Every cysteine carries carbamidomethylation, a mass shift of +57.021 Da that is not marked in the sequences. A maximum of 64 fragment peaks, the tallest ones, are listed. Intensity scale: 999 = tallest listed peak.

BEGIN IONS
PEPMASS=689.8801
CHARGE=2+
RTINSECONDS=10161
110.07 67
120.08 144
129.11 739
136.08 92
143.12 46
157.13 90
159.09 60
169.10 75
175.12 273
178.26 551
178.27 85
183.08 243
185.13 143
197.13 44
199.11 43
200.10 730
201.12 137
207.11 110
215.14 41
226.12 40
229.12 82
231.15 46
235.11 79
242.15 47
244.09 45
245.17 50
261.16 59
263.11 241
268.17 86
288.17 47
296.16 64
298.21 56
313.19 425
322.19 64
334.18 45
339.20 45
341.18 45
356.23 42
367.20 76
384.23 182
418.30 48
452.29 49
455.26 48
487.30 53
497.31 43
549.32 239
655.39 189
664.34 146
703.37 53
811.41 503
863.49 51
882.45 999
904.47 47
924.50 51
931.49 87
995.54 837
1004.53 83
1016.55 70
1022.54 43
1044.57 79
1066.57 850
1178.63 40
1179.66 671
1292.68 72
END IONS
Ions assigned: 175.12 y1 +R, 322.19 y2 +F, 549.32 y4 +NL, 664.34 y5 +D, 811.41 y6 +F, 882.45 y7 +A, 995.54 y8 +L, 1066.57 y9 +A, 1179.66 y10 +L, 200.10 b2 +AQ, 313.19 b3 +L, 384.23 b4 +A, 497.31 b5 +L, 183.08 b2-NH3, 296.16 b3-NH3, 367.20 b4-NH3, 356.23 a4, 157.13 int(LA-CO), 185.13 int(LA), 242.15 int(QL), 298.21 int(LAL), 120.08 F immonium
Rank 1: AQLALAFDNLFR
Confidence in the match: 99%
Other possibilities: -
Chemical formula: C64H99N17O17
Monoisotopic mass: 1377.7405 Da
Precursor error: +3.7 ppm
Explained intensity: 63%
Cleavages seen: 9 of 11
Protein match: Dihydrodipicolinate synthase protein (dapAf1, Q2JZJ9)
Position in protein: 281-292
Precursor neutral mass: 1377.746 Da

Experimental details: Source species: Rhizobium etli CFN 42. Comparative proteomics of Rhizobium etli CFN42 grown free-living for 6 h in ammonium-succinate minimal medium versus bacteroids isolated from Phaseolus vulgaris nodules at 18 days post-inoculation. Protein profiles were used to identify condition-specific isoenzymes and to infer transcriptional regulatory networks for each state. Conditions of this sample: strain: CFN42; material: bacteroids from root nodules; setting: symbiosis with Phaseolus vulgaris; time: 18 days post-inoculation. Cleavage enzyme: trypsin. Which instrument and fragmentation? LTQ and HCD.